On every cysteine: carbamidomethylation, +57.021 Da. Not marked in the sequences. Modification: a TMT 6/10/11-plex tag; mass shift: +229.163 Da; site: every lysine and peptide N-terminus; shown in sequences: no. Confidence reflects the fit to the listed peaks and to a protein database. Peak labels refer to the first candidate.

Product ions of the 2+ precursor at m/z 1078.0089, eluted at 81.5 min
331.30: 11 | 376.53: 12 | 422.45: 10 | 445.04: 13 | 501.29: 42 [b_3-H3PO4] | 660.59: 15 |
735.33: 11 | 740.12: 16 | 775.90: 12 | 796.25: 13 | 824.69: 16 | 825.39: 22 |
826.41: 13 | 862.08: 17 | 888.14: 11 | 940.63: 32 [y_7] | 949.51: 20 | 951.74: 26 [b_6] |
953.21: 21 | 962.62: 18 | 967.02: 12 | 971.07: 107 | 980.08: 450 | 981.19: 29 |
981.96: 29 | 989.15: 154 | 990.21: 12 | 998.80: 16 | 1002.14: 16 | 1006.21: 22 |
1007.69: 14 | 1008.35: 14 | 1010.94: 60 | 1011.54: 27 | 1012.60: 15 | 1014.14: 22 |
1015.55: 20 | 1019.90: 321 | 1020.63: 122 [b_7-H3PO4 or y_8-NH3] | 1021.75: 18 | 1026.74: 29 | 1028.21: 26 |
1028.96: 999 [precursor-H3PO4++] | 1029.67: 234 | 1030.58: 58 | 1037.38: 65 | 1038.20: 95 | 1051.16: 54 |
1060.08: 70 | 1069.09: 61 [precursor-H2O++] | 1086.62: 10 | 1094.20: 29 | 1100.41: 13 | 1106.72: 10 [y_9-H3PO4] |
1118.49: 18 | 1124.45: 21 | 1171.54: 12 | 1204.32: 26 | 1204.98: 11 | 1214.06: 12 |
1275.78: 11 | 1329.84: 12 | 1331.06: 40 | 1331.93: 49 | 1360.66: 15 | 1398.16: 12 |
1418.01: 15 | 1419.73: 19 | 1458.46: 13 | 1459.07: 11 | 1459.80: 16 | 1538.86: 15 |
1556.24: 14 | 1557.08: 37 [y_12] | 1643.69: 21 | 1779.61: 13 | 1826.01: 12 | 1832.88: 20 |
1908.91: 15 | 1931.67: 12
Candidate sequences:
1) TST(ph)PVRS(ph)PGGSTMMK (75%)
2) TS(ph)TPVRS(ph)PGGSTMMK (20%)
Same sequence; the site is what is uncertain.
Source protein: Paralemmin-1 (Palm, Q9Z0P4) | Protein positions: 151-165 | Observed mass: 2154.003 Da

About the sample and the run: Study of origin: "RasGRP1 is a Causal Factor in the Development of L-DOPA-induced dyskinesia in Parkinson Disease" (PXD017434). Species of origin: Mus musculus. The study asks how striatal RasGRP1 contributes to L-DOPA-induced dyskinesia in a 6-hydroxydopamine lesioned mouse model of Parkinson disease. Striatum from wild type and RasGRP1 knockout mice treated with L-DOPA was analysed by TMT-labelled phosphoproteomics, with both genotypes multiplexed in each plex. Proteolytic enzyme: trypsin. The spectra come from Orbitrap Fusion, and fragmentation was by CID. Low-resolution MS/MS; allow 0.5 m/z on fragment masses.